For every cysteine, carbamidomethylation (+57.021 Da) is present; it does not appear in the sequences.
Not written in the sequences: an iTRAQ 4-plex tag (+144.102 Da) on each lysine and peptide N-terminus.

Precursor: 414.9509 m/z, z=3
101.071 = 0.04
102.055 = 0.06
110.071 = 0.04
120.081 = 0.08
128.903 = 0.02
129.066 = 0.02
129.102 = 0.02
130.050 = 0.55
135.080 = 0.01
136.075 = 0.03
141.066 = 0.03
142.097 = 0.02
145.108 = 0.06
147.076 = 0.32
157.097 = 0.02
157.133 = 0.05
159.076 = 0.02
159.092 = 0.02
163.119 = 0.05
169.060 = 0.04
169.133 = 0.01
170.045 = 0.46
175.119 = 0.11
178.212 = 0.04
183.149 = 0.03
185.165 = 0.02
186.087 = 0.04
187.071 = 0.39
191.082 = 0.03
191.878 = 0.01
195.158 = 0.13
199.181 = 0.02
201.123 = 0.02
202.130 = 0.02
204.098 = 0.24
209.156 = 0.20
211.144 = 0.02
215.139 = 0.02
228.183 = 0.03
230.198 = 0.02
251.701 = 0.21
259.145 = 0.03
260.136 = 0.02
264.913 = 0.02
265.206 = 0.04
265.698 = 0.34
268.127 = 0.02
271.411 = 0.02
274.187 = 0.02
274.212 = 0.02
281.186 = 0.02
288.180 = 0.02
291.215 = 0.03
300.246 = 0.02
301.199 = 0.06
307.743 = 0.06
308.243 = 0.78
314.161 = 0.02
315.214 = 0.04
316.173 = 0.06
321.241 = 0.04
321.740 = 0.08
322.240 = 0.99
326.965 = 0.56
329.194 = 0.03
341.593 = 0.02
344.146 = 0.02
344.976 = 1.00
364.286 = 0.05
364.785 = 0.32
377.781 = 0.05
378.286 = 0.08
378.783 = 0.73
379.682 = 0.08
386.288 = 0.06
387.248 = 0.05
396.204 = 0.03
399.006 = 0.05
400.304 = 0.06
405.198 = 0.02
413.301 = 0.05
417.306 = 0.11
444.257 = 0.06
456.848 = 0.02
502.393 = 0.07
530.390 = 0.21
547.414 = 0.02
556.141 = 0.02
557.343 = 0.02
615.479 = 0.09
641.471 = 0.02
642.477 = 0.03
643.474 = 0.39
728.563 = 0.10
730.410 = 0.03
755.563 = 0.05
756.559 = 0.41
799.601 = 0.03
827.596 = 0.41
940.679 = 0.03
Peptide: KLLLAIVGQ
Conf.: high, 99%
Modified residues: only the fixed ones | Calculated monoisotopic mass: 1241.8315 Da | Precursor error: -0.5 ppm | Share of listed intensity explained: 50% | Backbone bonds with an ion: 8 of 8 | Species: Mus musculus | Observed mass: 1241.831 Da | Order not shown by the fragments: none
Annotation:
322.240,b3++
378.783,b4++
130.050,y1-NH3
756.559,b4
827.596,b5
643.474,b3
187.071,y2-NH3
265.698,b2++
147.076,y1
204.098,y2
530.390,b2
209.156,b1++
417.306,b1
728.563,a4
615.479,a3
502.393,a2
145.108,cleaved tag
101.071,immonium Q
186.087,y2-H2O
799.601,a5
940.679,b6
129.066,y1-H2O
157.097,int VG
129.102,int VG-CO

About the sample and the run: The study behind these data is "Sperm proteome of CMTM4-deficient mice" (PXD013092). Organism(s): Mus musculus. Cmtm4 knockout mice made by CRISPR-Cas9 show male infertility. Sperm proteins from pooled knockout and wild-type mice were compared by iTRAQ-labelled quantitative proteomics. Conditions of this sample: material: sperm; itraq mix: Cmtm4 knockout and wild type. enzyme=trypsin. The mass spectrometer was Q Exactive.